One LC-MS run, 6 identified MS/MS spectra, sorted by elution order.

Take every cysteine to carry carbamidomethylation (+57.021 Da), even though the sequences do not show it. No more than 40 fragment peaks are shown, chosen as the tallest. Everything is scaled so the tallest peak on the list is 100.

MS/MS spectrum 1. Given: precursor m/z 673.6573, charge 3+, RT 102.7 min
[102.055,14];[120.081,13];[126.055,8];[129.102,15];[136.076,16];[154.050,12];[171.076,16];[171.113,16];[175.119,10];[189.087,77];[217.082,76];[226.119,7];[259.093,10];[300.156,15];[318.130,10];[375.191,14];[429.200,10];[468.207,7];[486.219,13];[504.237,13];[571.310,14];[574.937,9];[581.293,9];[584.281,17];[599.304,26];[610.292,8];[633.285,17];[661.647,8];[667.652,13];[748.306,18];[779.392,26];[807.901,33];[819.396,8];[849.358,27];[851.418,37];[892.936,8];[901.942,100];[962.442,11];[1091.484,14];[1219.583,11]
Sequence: SETSGPQIKELTDEEAER
Confidence in the match: near certain
From protein: Nuclear migration protein nudC (NUDC, Q9Y266)
Precursor neutral mass: 2017.950 Da
Peak annotations: 175.119 is y1; 504.237 is y4; 633.285 is y5; 748.306 is y6; 849.358 is y7; 962.442 is y8; 1091.484 is y9; 1219.583 is y10; 610.292 is y10^2; 779.392 is y13^2; 807.901 is y14^2; 851.418 is y15^2; 901.942 is y16^2; 217.082 is b2; 318.130 is b3; 892.936 is y16-H2O^2; 189.087 is a2; 667.652 is p-H2O^3; 226.119 is int PQ; 259.093 is int EE; 102.055 is imm(E)

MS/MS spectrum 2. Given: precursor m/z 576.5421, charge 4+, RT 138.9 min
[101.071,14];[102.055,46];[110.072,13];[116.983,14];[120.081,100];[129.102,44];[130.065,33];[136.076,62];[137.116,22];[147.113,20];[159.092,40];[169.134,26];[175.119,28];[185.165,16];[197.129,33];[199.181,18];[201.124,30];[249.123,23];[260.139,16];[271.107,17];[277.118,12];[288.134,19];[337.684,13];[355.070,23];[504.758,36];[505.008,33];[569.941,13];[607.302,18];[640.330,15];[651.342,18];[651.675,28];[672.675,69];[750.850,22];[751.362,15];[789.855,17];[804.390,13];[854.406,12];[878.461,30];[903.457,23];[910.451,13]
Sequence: WTPVIKDVM[Oxidation]EDAVEDRLDR
Confidence in the match: very likely
From protein: Syntaxin-binding protein 2 (STXBP2, Q15833)
Precursor neutral mass: 2302.139 Da
Peak annotations: 175.119 is y1; 337.684 is y5^2; 789.855 is y13^2; 910.451 is y15^2; 607.302 is y15^3; 640.330 is y16^3; 672.675 is y17^3; 504.758 is y17^4; 288.134 is b2; 260.139 is a2; 102.055 is imm(E); 159.092 is imm(W); 505.008 is y17^4 M+1

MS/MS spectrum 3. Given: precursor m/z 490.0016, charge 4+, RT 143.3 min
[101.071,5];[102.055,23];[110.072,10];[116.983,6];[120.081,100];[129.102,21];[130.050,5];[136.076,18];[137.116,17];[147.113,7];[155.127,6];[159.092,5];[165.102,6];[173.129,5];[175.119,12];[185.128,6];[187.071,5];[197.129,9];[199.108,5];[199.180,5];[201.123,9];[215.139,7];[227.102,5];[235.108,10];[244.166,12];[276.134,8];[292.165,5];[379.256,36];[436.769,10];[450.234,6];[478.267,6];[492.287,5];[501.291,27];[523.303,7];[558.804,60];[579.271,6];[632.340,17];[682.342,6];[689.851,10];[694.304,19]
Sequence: KYTGEDFDEDLRTVLR
Confidence in the match: near certain
From protein: Cytoplasmic dynein 1 heavy chain 1 (DYNC1H1, Q14204)
Precursor neutral mass: 1955.977 Da
Peak annotations: 175.119 is y1; 379.256 is y6^2; 436.769 is y7^2; 501.291 is y8^2; 558.804 is y9^2; 632.340 is y10^2; 689.851 is y11^2; 292.165 is b2; 450.234 is b4; 579.271 is b5; 694.304 is b6; 492.287 is y8-H2O^2; 173.129 is int TV-CO; 187.071 is int GE; 201.123 is int TV; 102.055 is imm(E); 120.081 is imm(F); 136.076 is imm(Y)

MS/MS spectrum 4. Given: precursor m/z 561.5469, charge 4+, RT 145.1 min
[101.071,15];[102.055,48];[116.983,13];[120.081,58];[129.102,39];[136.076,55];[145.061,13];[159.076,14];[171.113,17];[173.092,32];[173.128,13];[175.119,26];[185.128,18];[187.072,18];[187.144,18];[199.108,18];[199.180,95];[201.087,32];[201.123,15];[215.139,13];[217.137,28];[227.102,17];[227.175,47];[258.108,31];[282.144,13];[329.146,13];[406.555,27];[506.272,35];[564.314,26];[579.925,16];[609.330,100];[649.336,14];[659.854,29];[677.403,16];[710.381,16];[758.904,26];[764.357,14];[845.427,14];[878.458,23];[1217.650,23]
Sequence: IIAEGAN[Deamidated]GPTTPEADKIFLER
Confidence in the match: very likely
Precursor neutral mass: 2242.158 Da
Peak annotations: 175.119 is y1; 564.314 is y4; 677.403 is y5; 1217.650 is y10; 609.330 is y10^2; 406.555 is y10^3; 659.854 is y11^2; 710.381 is y12^2; 758.904 is y13^2; 506.272 is y13^3; 227.175 is b2; 199.180 is a2; 159.076 is int EG-CO; 171.113 is int PT-CO; 173.092 is int AE-CO; 185.128 is int IA; 187.072 is int EG; 199.108 is int PT; 201.087 is int AE; 227.102 is int PE; 258.108 is int AEG; 329.146 is int AEGA; 102.055 is imm(E); 120.081 is imm(F)

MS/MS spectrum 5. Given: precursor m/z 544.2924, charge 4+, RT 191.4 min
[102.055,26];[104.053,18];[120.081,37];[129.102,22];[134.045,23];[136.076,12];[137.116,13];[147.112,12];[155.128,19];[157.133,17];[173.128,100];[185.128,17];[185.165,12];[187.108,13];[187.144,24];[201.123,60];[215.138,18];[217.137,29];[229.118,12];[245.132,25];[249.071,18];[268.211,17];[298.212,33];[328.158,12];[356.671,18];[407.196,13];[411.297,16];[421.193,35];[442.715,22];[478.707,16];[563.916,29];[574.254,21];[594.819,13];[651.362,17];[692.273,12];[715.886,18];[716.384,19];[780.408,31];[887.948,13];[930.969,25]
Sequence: SLLSDVEELVEKENQASRK
Confidence in the match: very likely
From protein: Laminin subunit alpha-4 (LAMA4, Q16363)
Precursor neutral mass: 2173.140 Da
Peak annotations: 147.112 is y1; 594.819 is y10^2; 651.362 is y11^2; 715.886 is y12^2; 780.408 is y13^2; 930.969 is y16^2; 201.123 is b2; 129.102 is y1-H2O; 173.128 is a2; 102.055 is imm(E); 716.384 is y12^2 M+1

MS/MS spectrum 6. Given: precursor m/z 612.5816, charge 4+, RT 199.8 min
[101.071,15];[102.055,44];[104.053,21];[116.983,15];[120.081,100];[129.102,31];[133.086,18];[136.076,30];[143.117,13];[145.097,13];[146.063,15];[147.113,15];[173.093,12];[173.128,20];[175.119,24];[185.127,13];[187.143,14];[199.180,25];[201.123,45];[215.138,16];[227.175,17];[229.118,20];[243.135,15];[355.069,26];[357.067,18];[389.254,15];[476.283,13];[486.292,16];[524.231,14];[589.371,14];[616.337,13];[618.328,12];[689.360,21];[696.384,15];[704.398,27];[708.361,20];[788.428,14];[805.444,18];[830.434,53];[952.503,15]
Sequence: FVATQAAVPPAEELAFTDSLITR
Confidence in the match: very likely
From protein: Geranylgeranyl transferase type-2 subunit alpha (RABGGTA, Q92696)
Precursor neutral mass: 2446.297 Da
Peak annotations: 175.119 is y1; 389.254 is y3; 589.371 is y5; 704.398 is y6; 805.444 is y7; 952.503 is y8; 830.434 is y15^2; 618.328 is b6; 689.360 is b7; 788.428 is b8; 101.071 is imm(Q); 102.055 is imm(E); 120.081 is imm(F)

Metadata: The sample comes from Homo sapiens. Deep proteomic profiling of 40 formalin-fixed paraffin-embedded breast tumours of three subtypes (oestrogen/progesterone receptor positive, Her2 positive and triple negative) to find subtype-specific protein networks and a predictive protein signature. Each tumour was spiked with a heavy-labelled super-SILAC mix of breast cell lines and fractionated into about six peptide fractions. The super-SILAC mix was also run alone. The sample: material: breast tumour tissue (FFPE) spiked with super-SILAC mix. Cleavage enzyme: trypsin. Fragmentation = HCD.